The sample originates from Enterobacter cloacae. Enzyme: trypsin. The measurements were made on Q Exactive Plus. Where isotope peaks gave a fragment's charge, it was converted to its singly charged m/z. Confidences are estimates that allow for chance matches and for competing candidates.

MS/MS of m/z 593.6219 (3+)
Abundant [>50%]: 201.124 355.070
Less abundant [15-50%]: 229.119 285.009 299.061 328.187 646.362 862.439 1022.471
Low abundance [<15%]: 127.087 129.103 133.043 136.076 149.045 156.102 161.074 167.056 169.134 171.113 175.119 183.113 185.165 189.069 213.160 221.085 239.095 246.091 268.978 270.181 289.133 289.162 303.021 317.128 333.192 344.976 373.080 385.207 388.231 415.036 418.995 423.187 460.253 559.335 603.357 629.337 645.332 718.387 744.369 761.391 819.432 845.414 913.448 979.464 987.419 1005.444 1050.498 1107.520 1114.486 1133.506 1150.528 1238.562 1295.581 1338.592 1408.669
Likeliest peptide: DIVIGMGAC(cam)TDSK(carb)VNR
Reliability: fairly high, 90%
Other candidates: none found
Modifications: carbamidomethylation on C9 and carbamylation on K13; Monoisotopic mass: 1777.8451 Da; Matched intensity: 51%; From protein: Purine nucleoside phosphorylase DeoD-type (deoD, A0A144DXX3); Residues whose order the peaks leave open: D1-I2, G5-M6, G7-A8
Peak identities:
133.043: Imm-C(cam)
161.074: internal-GM-CO
171.113: internal-IG
175.119: y1
185.165: internal-IV-CO
189.069: internal-GM
201.124: a2
213.160: internal-IV
229.119: b2
246.091: internal-GMG
270.181: internal-VIG
289.162: y2
317.128: internal-GMGA
328.187: b3
388.231: y3
559.335: y4
629.337: b6
646.362: y5
744.369: y6-NH3
761.391: y6
845.414: y7-NH3
862.439: y7
1005.444: y8-NH3
1022.471: y8
1133.506: b11
1150.528: y10
1338.592: y12